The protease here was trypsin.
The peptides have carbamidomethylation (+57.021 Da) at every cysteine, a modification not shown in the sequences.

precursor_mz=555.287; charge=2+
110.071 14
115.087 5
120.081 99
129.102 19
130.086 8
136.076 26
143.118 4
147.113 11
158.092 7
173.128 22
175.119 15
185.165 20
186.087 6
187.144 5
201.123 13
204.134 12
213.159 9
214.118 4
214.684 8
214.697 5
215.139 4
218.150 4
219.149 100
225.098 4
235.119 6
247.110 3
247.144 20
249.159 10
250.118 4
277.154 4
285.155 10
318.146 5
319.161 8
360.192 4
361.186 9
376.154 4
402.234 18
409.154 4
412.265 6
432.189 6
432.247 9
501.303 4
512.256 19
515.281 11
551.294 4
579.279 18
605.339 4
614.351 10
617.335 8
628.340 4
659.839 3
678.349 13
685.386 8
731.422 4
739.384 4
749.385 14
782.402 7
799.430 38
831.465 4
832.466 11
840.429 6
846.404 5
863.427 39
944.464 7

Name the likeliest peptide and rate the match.
FVNAVM[Oxidation]LDGK
Chance of being right: 99%

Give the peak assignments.
219.149 a2
120.081 immonium F
863.427 y8
799.430 y8-CH4SO
247.144 b2
129.102 y1-H2O
579.279 y5
749.385 y7
678.349 y6
204.134 y2
147.113 y1
515.281 y5-CH4SO
285.155 int(VNA)
614.351 y6-CH4SO
432.247 y4
361.186 b3
319.161 y3
685.386 y7-CH4SO
130.086 y1-NH3
158.092 int(NA-CO)
186.087 int(NA)
432.189 int(NAVM[Oxidation])
846.404 y8-NH3
318.146 int(AVM[Oxidation])
214.118 int(VN)
376.154 int(M[Oxidation]LD)
360.192 int(VM[Oxidation]L)
247.110 int(VM[Oxidation])

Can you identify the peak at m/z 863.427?
The m/z 863.427 peak is y8, meaning the last 8 residues (NAVMLDGK), charge 1+.

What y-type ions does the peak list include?
y1, y2, y3, y4, y5, y6, y7 and y8.

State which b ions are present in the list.
b2 and b3.

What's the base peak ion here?
The ion at m/z 219.149 is a2, corresponding to the first 2 residues (FV), charge 1+, minus CO.